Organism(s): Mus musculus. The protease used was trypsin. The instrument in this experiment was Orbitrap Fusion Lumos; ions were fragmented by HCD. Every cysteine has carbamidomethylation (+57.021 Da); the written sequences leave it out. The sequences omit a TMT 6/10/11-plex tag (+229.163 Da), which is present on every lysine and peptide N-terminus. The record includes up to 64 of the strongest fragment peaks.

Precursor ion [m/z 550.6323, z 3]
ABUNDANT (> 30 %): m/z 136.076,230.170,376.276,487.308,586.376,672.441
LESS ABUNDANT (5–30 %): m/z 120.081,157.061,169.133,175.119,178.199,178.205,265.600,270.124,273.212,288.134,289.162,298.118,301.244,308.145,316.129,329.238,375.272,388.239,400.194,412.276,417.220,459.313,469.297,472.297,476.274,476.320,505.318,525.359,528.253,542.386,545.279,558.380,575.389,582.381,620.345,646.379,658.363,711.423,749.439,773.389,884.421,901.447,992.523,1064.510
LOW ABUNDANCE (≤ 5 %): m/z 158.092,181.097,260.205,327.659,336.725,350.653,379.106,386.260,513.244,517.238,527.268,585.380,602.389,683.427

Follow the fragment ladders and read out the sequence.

The precursor at m/z 550.6323 with charge 3+ has a neutral mass of 1648.875 Da.

y ions in order from the C-terminus, measured from water plus a proton (19.018):
y1 175.119: +156.101 = R
y(n) 289.162: +114.043 = a mass that would fit N, or G + G
y(n) 417.220: +128.058 = Q
y(n) 545.279: +128.059 = Q
y(n) 658.363: +113.084 = L/I
y(n) 773.389: +115.026 = D
y(n) 901.447: +128.058 = Q
y(n) 1064.510: +163.063 = Y
From: last y ion; to: whole peptide (MH+); difference: 585.37 = an unassigned stretch

b series | from N-terminus | start H+ (1.007):
b2 388.239: +387.232 = a gap that could be A + S, or G + T, after taking off the terminal +229.16
b3 487.308: +99.069 = V
b4 586.376: +99.068 = V
b5 749.439: +163.063 = Y
b7 992.523: +243.084 = a gap that could be D + Q, or E + N, or G + W

Combined: [387.232]VVYQDLQQ[114.043]R. These steps give only the mass of each gap. L is written for L/I.

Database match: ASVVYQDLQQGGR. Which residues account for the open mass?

Gap 387.232 -> [TMT6plex]-AS (387.232)
Gap 114.043 -> GG (114.043)
Its calculated mass is 1648.874 Da, and the precursor gives 1648.875.

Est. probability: 99%
Assignments: 136.076: Imm-Y, 158.092: y1-NH3, 175.119: y1, 230.170: intact tag, 273.212: a1, 289.162: y3, 388.239: b2, 400.194: y4-NH3, 417.220: y4, 459.313: a3, 469.297: b3-H2O, 487.308: b3, 528.253: y5-NH3, 545.279: y5, 558.380: a4, 586.376: b4, 658.363: y6, 749.439: b5, 773.389: y7, 884.421: y8-NH3, 901.447: y8, 992.523: b7, 1064.510: y9